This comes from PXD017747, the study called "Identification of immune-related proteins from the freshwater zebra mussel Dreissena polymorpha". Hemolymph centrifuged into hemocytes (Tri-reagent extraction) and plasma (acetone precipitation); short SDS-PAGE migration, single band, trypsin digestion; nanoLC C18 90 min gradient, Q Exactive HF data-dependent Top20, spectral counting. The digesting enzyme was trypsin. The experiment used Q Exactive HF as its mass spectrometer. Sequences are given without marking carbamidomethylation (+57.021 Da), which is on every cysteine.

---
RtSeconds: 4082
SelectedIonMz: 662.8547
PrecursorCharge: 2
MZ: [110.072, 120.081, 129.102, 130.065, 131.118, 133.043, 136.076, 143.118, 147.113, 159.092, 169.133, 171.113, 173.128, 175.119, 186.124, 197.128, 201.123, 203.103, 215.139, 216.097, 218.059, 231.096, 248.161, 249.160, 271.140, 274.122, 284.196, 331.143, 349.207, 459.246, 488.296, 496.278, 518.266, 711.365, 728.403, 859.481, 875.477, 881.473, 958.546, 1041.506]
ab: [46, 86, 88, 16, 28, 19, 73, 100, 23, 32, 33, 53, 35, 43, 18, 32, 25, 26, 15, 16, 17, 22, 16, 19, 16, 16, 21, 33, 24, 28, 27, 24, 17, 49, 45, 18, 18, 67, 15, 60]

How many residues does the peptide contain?
Length: 12 residues.

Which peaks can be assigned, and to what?
y1 147.113 | y2 248.161 | y3 349.207 | y4 496.278 | y6 711.365 | y8 881.473 | y9 1041.506 | b2 171.113 | b3 284.196 | y1-H2O 129.102 | a2 143.118 | internal-ICG 331.143 | imm(F) 120.081 | imm(C(cam)) 133.043

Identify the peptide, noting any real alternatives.
GIICGLSQFTTK
Estimated confidence: high, 90%

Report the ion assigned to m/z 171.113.
The peak at m/z 171.113 comes from b2, that is, the first 2 residues (GI), charge 1+.